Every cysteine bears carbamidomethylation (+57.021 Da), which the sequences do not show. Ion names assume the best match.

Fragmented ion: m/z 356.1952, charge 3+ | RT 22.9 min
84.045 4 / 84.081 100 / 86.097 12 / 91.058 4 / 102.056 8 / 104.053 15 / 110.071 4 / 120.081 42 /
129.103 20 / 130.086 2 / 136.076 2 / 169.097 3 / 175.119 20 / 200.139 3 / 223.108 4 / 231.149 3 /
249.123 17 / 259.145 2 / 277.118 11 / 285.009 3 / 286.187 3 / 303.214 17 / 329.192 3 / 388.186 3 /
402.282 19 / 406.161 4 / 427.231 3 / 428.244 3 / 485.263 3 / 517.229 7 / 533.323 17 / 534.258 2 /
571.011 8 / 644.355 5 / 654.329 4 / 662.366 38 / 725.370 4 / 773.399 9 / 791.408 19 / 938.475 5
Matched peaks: 175.119 = y1, 303.214 = y2, 402.282 = y3, 533.323 = y4, 662.366 = y5, 791.408 = y6, 938.475 = y7, 534.258 = b4, 286.187 = y2-NH3, 644.355 = y5-H2O, 773.399 = y6-H2O, 259.145 = b2-NH3, 388.186 = b3-NH3, 517.229 = b4-NH3, 249.123 = int FE-CO, 277.118 = int FE, 406.161 = int FEE, 84.045 = imm(E-H2O), 84.081 = imm(K-NH3), 102.056 = imm(E), 104.053 = imm(M), 120.081 = imm(F)
Interpretation: KFEEMVKR (99%)
Mods: none
Formula: C47H79N13O13S
Calculated monoisotopic mass: 1065.5641 Da
Precursor mass error: -0.3 ppm
Measured neutral mass: 1065.564 Da
Order not shown by the fragments: none

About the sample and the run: Organism(s): Schistosoma mansoni. Experimental condition: material: esophageal fragment; time: adult, 45 days after mouse infection. Proteins were subjected to digestion with trypsin.